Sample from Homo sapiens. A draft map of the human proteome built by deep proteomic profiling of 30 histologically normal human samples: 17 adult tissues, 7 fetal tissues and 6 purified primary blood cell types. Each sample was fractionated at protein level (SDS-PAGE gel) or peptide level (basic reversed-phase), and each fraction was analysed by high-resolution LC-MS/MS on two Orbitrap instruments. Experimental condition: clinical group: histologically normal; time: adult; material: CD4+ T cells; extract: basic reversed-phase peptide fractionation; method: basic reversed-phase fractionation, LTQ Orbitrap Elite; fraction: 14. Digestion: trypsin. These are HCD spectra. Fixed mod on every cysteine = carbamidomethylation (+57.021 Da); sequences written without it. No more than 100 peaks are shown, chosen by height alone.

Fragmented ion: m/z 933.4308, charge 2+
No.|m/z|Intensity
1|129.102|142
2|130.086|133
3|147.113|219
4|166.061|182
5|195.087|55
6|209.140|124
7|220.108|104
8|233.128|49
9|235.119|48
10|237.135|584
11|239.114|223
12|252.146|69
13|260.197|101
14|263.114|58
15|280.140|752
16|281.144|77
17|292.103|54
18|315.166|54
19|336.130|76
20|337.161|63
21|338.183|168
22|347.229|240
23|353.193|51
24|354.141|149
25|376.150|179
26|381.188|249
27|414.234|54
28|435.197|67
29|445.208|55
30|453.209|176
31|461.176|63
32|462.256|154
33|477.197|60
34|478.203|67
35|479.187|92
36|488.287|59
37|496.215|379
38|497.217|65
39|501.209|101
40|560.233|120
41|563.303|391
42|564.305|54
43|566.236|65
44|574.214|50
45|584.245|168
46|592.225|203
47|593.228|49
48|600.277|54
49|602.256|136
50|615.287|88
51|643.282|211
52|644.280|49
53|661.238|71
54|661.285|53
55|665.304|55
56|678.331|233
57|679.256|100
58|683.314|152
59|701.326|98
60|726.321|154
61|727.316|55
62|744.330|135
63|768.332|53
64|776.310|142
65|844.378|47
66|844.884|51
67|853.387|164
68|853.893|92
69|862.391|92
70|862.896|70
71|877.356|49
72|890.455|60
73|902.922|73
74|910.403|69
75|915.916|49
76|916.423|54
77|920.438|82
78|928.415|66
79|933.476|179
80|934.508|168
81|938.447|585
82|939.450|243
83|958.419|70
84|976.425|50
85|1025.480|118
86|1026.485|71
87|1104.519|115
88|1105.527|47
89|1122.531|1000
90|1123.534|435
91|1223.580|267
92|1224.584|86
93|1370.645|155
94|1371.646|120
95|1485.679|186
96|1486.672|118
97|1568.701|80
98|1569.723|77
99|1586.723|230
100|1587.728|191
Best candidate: [+43.0058]-VHTDFTPSPYDTDSLK, 99%
Modified residues: carbamylation on the N-terminus; Matched intensity: 70%; Measured neutral mass: 1864.847 Da; Residues whose order the peaks leave open: P7-S8, P9-Y10
Labelled peaks: 147.113 -> y1; 260.197 -> y2; 347.229 -> y3; 462.256 -> y4; 563.303 -> y5; 678.331 -> y6; 938.447 -> y8; 1122.531 -> y10; 1223.580 -> y11; 1370.645 -> y12; 1485.679 -> y13; 1586.723 -> y14; 862.391 -> y15²⁺; 280.140 -> b2; 381.188 -> b3; 496.215 -> b4; 643.282 -> b5; 744.330 -> b6; 928.415 -> b8; 129.102 -> y1-H2O; 130.086 -> y1-NH3; 920.438 -> y8-H2O; 1104.519 -> y10-H2O; 1568.701 -> y14-H2O; 853.387 -> y15-H2O²⁺; 478.203 -> b4-H2O; 726.321 -> b6-H2O; 910.403 -> b8-H2O; 252.146 -> a2; 353.193 -> a3; 615.287 -> a5; 239.114 -> int. HT; 336.130 -> int. HTD-H2O; 354.141 -> int. HTD; 376.150 -> int. PYD; 445.208 -> int. PSPY; 477.197 -> int. PYDT; 501.209 -> int. HTDF; 560.233 -> int. PSPYD; 592.225 -> int. PYDTD; 661.285 -> int. PSPYDT; 679.256 -> int. PYDTDS; 281.144 -> b2 M+1; 497.217 -> b4 M+1; 564.305 -> y5 M+1; 593.228 -> int. PYDTD M+1; 644.280 -> b5 M+1; 853.893 -> y15-H2O²⁺ M+1; 862.896 -> y15²⁺ M+1; 939.450 -> y8 M+1; 1105.527 -> y10-H2O M+1; 1123.534 -> y10 M+1; 1224.584 -> y11 M+1; 1371.646 -> y12 M+1; 1486.672 -> y13 M+1; 1587.728 -> y14 M+1